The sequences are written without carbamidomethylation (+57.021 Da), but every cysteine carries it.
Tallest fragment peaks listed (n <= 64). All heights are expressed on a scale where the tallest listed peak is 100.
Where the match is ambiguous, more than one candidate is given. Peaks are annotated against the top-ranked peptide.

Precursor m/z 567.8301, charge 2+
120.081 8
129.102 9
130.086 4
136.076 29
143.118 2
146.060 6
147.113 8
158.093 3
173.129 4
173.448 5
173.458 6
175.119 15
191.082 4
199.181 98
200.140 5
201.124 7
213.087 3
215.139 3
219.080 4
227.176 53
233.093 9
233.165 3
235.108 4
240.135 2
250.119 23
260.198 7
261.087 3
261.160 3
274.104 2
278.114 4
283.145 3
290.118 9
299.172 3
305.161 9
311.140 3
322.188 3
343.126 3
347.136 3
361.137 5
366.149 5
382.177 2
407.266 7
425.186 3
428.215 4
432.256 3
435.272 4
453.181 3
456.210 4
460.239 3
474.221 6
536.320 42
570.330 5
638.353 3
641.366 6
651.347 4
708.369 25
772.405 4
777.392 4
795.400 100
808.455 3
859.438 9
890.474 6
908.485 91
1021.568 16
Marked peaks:
mz,ion
120.081,F immonium
158.093,y1-NH3+
173.129,internal-IS-CO
175.119,y1+
199.181,a2+
201.124,internal-IS
215.139,internal-TL
227.176,b2+
233.165,internal-LF-CO
261.160,internal-LF
274.104,internal-GDT
305.161,y2-NH3+
322.188,y2+
361.137,internal-SGDT
435.272,y3+
536.320,y4+
651.347,y5+
708.369,y6+
777.392,y7-H2O+
795.400,y7+
890.474,y8-H2O+
908.485,y8+
1021.568,y9+
Rank 1: ILISGDTLFR (near certain)
Formula: C52H87N13O15
Bonds covered: 9 of 9
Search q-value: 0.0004
Source protein: Metallo-beta-lactamase domain protein (HMPREF0397_1094, D5RD09)
Location: 143-152
Residues whose order the peaks leave open: none
Apparently also in the isolation window: NYSMAYFLK, charge 2, m/z 568.78; its peaks: y1+ 147.113, y2+ 260.198, b2+ 278.114, y3+ 407.266, y4+ 570.330, y5+ 641.366, y6+ 772.405, y7+ 859.438

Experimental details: The sample was taken from Fusobacterium nucleatum subsp. nucleatum ATCC 23726. Experimental condition: strain: ATCC 23726; material: cells; genome: NZ_CP028109.1. The proteins had been digested by trypsin. Instrument: Orbitrap Fusion, HCD.